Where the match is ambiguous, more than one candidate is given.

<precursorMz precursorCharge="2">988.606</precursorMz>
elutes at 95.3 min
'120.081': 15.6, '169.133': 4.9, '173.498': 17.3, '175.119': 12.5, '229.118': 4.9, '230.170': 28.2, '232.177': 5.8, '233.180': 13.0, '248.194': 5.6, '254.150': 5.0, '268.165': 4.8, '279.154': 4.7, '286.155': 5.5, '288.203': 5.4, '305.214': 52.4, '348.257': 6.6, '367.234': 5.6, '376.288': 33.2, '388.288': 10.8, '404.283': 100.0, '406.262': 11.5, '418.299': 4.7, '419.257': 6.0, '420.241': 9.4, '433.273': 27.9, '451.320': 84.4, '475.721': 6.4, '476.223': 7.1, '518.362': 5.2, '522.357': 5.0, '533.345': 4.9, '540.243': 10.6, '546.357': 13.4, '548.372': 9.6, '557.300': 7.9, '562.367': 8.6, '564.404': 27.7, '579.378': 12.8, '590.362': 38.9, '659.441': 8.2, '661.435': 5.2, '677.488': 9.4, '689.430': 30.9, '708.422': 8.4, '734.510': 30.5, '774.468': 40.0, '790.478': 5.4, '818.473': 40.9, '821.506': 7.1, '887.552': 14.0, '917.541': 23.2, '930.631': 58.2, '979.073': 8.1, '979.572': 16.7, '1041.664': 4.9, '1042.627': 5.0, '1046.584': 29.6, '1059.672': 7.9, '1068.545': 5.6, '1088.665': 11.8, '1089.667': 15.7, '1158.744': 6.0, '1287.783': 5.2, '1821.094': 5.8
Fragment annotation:
451.320 → y1 +K(+304.21)
564.404 → y2 +L
677.488 → y3 +L
734.510 → y4 +G
930.631 → y6 +PV
1059.672 → y7 +E
1158.744 → y8 +V
1287.783 → y9 +E
404.283 → b1 +(+304.21)-V
590.362 → b2 +W
689.430 → b3 +V
818.473 → b4 +E
917.541 → b5 +V
1046.584 → b6 +E
1041.664 → y7-H2O
376.288 → a1
562.367 → a2
661.435 → a3
790.478 → a4
229.118 → int(VE)
254.150 → int(PVG)
286.155 → int(WV)
367.234 → int(PVGL)
305.214 → cleaved tag
Suggested sequence: (+304.21)-VWVEVEPVGLLK(+304.21) (prob. 0.99)
PTMs: a TMTpro tag on the N-terminus and a TMTpro tag on K12 | Molecular formula: C82[13C]14H156N16[15N]4O23 | Theoretical neutral mass: 1975.2003 Da | Share of listed intensity explained: 60% | Bonds covered: 10 of 11 | From protein: Cell surface glycoprotein MUC18 (Mcam, Q9EPF2) | Position in protein: 254-265 | Taxon: Rattus norvegicus

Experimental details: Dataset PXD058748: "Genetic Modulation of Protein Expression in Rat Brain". The biological source of the sample is Rattus norvegicus. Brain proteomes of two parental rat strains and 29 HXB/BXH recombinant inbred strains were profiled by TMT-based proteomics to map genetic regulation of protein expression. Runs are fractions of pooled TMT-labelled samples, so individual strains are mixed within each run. Recorded for this sample: material: whole brain. The proteins were cleaved with trypsin. Spectra were acquired by HCD fragmentation; the instrument was Orbitrap Fusion.